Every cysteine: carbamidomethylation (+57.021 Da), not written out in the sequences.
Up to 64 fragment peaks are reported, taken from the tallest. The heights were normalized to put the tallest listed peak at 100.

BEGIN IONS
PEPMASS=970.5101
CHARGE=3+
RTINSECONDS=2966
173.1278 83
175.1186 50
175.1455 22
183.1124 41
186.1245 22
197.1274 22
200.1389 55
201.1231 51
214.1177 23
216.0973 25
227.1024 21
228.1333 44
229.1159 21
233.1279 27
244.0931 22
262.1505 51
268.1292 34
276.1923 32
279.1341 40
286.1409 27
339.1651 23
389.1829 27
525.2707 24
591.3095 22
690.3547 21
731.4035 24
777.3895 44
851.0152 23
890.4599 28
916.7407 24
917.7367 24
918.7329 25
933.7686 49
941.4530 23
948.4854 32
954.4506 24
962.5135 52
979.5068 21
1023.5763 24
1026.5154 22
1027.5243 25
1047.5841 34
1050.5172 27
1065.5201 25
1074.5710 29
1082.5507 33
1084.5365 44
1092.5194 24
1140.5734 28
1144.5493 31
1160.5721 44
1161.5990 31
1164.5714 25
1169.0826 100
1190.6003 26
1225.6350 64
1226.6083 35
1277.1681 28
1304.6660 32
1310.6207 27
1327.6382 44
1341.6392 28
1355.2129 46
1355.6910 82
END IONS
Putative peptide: SITGTIGLNELIRVDYEGTNDFQVVR [fairly confident]
Modifications: none
Formula: C127H205N35O43
Theoretical neutral mass: 2908.4931 Da
Mass error: +5.3 ppm
Cleavages seen: 9 of 25
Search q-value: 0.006
Neutral mass: 2908.508 Da
Labelled peaks: 173.13 -> a2; 175.12 -> y1; 183.11 -> b2-H2O; 201.12 -> b2; 962.51 -> y16++; 1065.52 -> b20-NH3++; 1140.57 -> y19++; 1160.57 -> y20-NH3++; 1164.57 -> y10; 1169.08 -> y20++; 1225.64 -> y21++; 1304.67 -> y23++; 1310.62 -> y11-NH3; 1327.64 -> y11; 1355.21 -> y24++

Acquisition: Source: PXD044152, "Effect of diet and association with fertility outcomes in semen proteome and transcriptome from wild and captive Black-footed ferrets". The sample originates from Mustela nigripes. Recorded for this sample: material: semen (pooled by diet group); method: C18 nanoLC 60 min, Orbitrap Exploris 480, data-dependent acquisition. Proteins were subjected to digestion with trypsin.